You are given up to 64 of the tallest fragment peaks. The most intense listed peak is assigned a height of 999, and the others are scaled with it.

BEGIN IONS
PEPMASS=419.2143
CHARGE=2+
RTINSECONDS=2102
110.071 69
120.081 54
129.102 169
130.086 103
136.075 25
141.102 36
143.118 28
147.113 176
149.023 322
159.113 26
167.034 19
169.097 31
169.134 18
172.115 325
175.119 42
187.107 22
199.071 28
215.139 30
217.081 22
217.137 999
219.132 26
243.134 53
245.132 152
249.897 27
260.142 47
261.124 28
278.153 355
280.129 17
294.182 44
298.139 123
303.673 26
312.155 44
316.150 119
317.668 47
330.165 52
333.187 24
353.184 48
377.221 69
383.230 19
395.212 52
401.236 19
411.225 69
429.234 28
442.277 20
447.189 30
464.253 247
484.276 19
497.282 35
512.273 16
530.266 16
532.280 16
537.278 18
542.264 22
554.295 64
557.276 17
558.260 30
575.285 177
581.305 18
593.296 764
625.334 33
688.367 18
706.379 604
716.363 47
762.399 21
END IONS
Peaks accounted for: a2 = 217.137 | y5 = 593.296 | y6 = 706.379 | y2 = 278.153 | y4 = 464.253 | y5-H2O = 575.285 | y1 = 147.113 | y1-H2O = 129.102 | b2 = 245.132 | int ESV-H2O = 298.139 | int ESV = 316.150 | y1-NH3 = 130.086 | y3 = 377.221 | int LE = 243.134 | int LES = 330.165 | y2-H2O = 260.142 | int LES-H2O = 312.155 | int SV-H2O = 169.097 | int LE-CO = 215.139 | int ESVM = 447.189 | int ES-H2O = 199.071 | int LESV = 429.234 | y2-NH3 = 261.124 | int SV-CO = 159.113 | b5-H2O = 542.264 | int SV = 187.107 | int ES = 217.081 | y6-H2O = 688.367
Candidate: MLESVMK
P(correct): 99%
Modified residues: none; Formula: C35H64N8O11S2; Theoretical neutral mass: 836.4136 Da; Mass error: +0.5 ppm; Share of listed intensity explained: 72%; Protein: 3-hydroxy-3-methylglutaryl-CoA lyase, cytoplasmic (HMGCLL1, Q8TB92); Order taken from the database: none

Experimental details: The sample derives from Homo sapiens. The proteins were cleaved with trypsin. Tandem mass spectra were obtained by HCD.